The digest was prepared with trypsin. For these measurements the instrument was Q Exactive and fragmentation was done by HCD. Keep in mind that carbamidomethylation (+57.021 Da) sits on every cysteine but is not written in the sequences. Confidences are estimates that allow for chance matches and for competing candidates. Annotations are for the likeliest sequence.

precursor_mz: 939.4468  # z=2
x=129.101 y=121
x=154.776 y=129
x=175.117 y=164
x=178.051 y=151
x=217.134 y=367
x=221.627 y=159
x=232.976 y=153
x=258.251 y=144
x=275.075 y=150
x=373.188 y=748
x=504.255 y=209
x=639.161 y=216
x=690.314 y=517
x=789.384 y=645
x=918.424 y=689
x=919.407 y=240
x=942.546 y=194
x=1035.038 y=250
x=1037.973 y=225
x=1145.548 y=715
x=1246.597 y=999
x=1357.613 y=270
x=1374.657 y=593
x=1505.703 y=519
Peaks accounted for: none made
Proposed peptide: not identified
Observed mass: 1876.879 Da